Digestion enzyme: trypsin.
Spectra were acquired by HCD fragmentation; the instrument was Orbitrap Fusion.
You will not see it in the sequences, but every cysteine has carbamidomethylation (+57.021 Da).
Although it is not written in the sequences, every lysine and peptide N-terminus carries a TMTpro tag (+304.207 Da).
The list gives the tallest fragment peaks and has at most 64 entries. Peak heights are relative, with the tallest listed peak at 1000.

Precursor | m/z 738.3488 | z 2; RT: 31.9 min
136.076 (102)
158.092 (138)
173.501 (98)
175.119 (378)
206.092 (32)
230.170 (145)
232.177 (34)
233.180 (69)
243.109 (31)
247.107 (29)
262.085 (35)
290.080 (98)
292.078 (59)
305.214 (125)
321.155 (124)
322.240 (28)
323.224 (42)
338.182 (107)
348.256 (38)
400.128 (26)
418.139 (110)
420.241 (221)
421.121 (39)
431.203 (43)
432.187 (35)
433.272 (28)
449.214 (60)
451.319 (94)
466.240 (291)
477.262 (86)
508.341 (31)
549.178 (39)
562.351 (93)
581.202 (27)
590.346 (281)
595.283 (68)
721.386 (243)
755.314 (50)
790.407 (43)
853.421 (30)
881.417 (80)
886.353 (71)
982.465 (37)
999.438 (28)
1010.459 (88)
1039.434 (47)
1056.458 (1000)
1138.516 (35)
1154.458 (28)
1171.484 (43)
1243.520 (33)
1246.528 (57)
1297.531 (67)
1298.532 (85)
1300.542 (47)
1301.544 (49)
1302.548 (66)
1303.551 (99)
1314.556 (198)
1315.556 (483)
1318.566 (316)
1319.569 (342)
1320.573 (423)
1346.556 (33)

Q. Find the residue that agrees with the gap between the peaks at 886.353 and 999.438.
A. Observed difference: 113.085. Matching residue: leucine or isoleucine (L/I). Residue mass: 113.084.

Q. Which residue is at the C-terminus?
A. Residue: arginine (R).

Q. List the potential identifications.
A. DGLMCEQYR (very high)

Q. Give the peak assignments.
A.
136.076: Y immonium
158.092: y1-NH3
175.119: y1
262.085: int(CE-CO)
290.080: int(CE)
292.078: int(MC)
305.214: intact tag
321.155: y2-NH3
338.182: y2
400.128: int(CEQ-H2O)
418.139: int(CEQ)
420.241: b1
421.121: int(MCE)
449.214: y3-NH3
466.240: y3
477.262: b2
549.178: int(MCEQ)
562.351: a3
581.202: int(CEQY)
590.346: b3
595.283: y4
721.386: b4
755.314: y5
853.421: a5
881.417: b5
886.353: y6
982.465: a6
999.438: y7
1010.459: b6
1039.434: y8-NH3
1056.458: y8
1138.516: b7

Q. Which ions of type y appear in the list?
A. y1, y2, y3, y4, y5, y6, y7 and y8.